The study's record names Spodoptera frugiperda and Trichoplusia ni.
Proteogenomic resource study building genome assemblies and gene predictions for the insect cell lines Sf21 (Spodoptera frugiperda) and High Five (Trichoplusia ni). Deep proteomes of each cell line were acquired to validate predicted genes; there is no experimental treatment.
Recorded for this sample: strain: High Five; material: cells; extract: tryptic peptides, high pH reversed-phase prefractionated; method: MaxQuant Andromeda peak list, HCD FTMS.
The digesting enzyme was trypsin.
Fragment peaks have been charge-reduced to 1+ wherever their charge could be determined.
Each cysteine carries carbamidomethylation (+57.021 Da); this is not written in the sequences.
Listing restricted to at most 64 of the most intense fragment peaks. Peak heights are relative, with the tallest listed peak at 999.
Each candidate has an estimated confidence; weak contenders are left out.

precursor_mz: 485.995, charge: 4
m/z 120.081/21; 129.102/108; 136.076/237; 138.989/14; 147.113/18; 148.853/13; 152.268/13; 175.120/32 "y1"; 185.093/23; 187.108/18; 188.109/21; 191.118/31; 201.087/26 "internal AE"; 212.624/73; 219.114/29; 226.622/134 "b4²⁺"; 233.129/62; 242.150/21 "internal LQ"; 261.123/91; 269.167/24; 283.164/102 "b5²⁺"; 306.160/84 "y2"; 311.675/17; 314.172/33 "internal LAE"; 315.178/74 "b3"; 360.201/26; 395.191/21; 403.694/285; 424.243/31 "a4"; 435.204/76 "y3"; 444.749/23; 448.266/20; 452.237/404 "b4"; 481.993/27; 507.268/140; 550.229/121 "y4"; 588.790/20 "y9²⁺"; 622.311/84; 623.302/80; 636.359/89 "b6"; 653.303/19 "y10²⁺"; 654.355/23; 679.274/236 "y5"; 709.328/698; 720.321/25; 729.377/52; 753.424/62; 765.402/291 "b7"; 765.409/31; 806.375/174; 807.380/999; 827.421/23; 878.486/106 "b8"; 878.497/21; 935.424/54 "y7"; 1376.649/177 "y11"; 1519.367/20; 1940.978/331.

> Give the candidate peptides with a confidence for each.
{"RSAHLAELQQKEDEMR": "confident, 99%"}